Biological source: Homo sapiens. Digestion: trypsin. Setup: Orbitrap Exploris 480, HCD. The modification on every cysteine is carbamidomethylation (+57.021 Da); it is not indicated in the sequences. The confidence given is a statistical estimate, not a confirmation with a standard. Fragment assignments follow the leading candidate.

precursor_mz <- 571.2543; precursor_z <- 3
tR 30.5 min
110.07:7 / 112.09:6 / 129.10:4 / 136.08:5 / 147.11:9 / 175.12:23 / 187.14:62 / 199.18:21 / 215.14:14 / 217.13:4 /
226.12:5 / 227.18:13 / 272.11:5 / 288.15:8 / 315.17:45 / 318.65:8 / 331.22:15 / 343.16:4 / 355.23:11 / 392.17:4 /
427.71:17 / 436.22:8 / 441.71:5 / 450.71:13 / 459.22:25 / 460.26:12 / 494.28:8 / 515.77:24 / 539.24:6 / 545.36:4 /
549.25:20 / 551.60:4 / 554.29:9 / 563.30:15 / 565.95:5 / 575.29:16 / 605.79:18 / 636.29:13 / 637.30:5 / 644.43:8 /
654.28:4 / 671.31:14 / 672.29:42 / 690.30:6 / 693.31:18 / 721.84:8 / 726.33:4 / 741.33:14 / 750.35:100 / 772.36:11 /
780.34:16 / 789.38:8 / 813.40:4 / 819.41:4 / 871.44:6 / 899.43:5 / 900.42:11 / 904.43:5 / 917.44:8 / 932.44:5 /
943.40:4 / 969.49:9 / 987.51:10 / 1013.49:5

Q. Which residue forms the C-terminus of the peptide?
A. Arginine, i.e. R.

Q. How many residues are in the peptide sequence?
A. Peptide length = 15 residues.

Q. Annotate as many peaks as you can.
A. 112.09 (imm. R-NH3); 136.08 (imm. Y); 175.12 (y1); 318.65 (y5++); 392.17 (y3); 539.24 (y4); 549.25 (y10++); 636.29 (y5); 654.28 (b6-H2O); 672.29 (b6); 693.31 (y6); 780.34 (y7); 943.40 (y8)

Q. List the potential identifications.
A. RLDDDGPYSGPFCGR
Est. probability: 99%
Also possible: none

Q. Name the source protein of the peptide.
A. SAM domain-containing protein SAMSN-1 (SAMSN1, Q9NSI8), residues 153 to 167.

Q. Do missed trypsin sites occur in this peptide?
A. 1, after R1.

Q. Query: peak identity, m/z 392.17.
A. m/z 392.17 = y3; the last 3 residues (CGR), charge 1+.